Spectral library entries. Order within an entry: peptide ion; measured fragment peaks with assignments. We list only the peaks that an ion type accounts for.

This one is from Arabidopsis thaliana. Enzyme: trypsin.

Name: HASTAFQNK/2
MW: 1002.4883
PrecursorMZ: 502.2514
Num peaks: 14
147.112 13 y1
181.108 48 a2
209.107 100 b2
244.130 9 y2-NH3
261.155 43 y2
372.186 15 y3-NH3
450.209 12 b5-H2O
468.220 46 b5
493.244 36 prec-H2O++
536.284 13 y4
615.287 38 b6
743.349 23 b7
795.396 88 y7
866.444 26 y8
Assignment confidence: very high

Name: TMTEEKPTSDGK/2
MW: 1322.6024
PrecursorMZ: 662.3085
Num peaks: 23
147.112 7 y1
186.124 4 y2-H2O
203.102 7 internal-TE-CO
204.134 33 y2
205.100 61 a2
231.097 8 internal-TE
233.095 33 b2
316.130 5 b3-H2O
319.160 5 y3
360.142 7 internal-TEE
406.193 5 y4
445.174 6 b4-H2O
537.254 7 y10-H2O++
546.261 42 y10++
586.280 9 y6-H2O
604.294 98 y6
653.305 12 prec-H2O++
732.388 24 y7
843.418 10 y8-H2O
861.430 37 y8
990.473 19 y9
1073.502 6 y10-H2O
1091.521 100 y10
Assignment confidence: very high

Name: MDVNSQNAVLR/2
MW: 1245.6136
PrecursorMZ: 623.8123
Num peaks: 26
158.092 4 y1-NH3
175.118 32 y1
185.164 7 internal-VL-CO
213.159 7 internal-VL
214.118 9 internal-VN
216.097 2 internal-SQ
219.079 18 a2
247.074 62 b2
271.175 3 y2-NH3
285.155 2 internal-NAV
288.202 16 y2
328.130 3 b3-H2O
346.140 11 b3
387.267 11 y3
442.241 4 y8-H2O++
458.308 15 y4
460.186 2 b4
572.349 28 y5
700.407 28 y6
770.414 2 y7-NH3
787.439 73 y7
884.458 22 y8-NH3
901.479 100 y8
1000.550 32 y9
1098.540 8 y10-NH3
1115.581 24 y10
Assignment confidence: very high

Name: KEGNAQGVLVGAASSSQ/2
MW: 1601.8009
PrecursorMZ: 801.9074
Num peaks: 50
147.075 54 y1
159.076 3 internal-AS
216.097 19 y2-H2O
217.081 18 y2-NH3
228.133 4 internal-VGA
234.108 77 y2
270.181 4 internal-GVL
287.135 5 internal-GAAS
299.170 4 internal-VGAA
303.129 10 y3-H2O
321.139 21 y3
372.150 12 internal-EGNA
390.156 4 y4-H2O
392.697 3 b8++
408.171 27 y4
412.184 3 b4-NH3
449.239 7 b9++
461.196 9 y5-H2O
479.206 15 y5
483.214 3 b5-NH3
498.775 4 b10++
500.245 5 b5
518.286 4 b11-H2O++
527.284 9 b11++
562.803 18 b12++
589.254 10 y7-H2O
598.327 4 b13++
607.268 33 y7
611.275 10 b6-NH3
628.307 23 b6
685.319 12 b7
706.335 13 y8
756.398 4 a8
784.388 69 b8
819.413 18 y9
869.481 11 a9
880.451 9 b9-NH3
897.478 66 b9
968.550 4 a10
979.516 12 b10-NH3
996.544 100 b10
1053.559 22 b11
1124.604 43 b12
1195.638 48 b13
1265.639 4 b14-NH3
1282.674 27 b14
1351.690 7 b15-H2O
1369.693 19 b15
1438.711 5 b16-H2O
1456.738 9 b16
Assignment confidence: very high

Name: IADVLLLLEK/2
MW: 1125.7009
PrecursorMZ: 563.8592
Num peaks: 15
147.113 10 y1
157.134 44 a2
185.128 39 b2
258.144 13 y2-H2O
300.156 43 b3
328.187 31 internal-DVL
371.226 16 y3-H2O
389.240 19 y3
399.222 13 b4
441.271 14 internal-DVLL
502.325 20 y4
615.409 52 y5
728.493 46 y6
942.592 100 y8
1013.624 81 y9
Assignment confidence: very high